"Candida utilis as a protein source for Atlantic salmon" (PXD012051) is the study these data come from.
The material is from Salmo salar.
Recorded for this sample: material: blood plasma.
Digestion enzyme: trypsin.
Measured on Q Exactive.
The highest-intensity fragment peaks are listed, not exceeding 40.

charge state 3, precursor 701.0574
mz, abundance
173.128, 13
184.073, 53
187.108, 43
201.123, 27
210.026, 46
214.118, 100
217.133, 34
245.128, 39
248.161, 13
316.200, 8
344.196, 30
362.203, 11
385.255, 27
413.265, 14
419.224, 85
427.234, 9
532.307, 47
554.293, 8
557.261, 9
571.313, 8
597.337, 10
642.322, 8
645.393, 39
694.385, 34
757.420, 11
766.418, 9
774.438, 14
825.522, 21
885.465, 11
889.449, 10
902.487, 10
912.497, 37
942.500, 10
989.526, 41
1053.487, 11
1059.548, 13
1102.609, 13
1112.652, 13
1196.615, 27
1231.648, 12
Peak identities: {"173.128": "internal-SL-CO", "187.108": "internal-VS", "201.123": "internal-SL", "214.118": "b2", "217.133": "internal-PF-CO", "245.128": "internal-PF", "248.161": "y2", "344.196": "y3-H2O", "362.203": "y3", "419.224": "y4", "532.307": "y5", "554.293": "b5-NH3", "571.313": "b5", "645.393": "y6", "757.420": "b7", "774.438": "y7", "885.465": "y8-NH3", "902.487": "y8", "989.526": "y9", "1102.609": "y10", "1112.652": "b10", "1231.648": "y11"}
Shortlist:
  VNLPFVSLELSQELLGNTK | 99%
Mods: none | Precursor error: +1.8 ppm | Share of listed intensity explained: 64% | Backbone bonds with an ion: 13 of 18 | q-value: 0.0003 | Order taken from the database: V1-N2, L3-F5, V6-S7, T18-K19